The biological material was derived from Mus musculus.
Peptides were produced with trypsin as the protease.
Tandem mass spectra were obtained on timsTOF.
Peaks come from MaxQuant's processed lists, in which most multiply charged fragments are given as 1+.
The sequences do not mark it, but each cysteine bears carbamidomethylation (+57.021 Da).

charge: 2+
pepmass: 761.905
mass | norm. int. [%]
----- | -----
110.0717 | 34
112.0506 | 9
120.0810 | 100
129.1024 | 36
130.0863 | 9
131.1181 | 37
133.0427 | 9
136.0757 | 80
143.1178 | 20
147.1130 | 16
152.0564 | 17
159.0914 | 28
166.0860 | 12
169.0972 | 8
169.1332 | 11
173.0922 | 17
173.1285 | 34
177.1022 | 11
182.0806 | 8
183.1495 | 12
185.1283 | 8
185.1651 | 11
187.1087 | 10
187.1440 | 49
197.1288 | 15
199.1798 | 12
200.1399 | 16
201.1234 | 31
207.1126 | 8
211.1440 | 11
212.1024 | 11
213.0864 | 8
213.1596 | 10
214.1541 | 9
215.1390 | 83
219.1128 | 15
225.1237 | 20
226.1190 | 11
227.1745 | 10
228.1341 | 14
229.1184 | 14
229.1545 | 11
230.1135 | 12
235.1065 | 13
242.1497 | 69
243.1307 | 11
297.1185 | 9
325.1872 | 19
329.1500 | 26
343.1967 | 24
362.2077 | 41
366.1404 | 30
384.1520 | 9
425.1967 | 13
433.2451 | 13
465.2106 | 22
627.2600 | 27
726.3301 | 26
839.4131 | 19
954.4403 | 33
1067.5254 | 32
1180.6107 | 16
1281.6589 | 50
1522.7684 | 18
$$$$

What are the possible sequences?
IQTLLDIVSDYDK
Estimated probability: 99%

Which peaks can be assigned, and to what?
  129.1024 y1-H2O
  130.0863 y1-NH3
  136.0757 imm. Y
  147.1130 y1
  214.1541 a2
  225.1237 b2-NH3
  242.1497 b2
  325.1872 b3-H2O
  343.1967 b3
  627.2600 y5
  726.3301 y6
  839.4131 y7
  954.4403 y8
  1067.5254 y9
  1180.6107 y10
  1281.6589 y11

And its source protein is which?
Beta-hexosaminidase subunit alpha (Hexa, P29416), residues 355 to 367.

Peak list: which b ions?
b2 and b3.

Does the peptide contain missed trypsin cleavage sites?
No, none.

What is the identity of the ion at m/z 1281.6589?
Identity of m/z 1281.6589: y11 - the last 11 residues (TLLDIVSDYDK), charge 1+.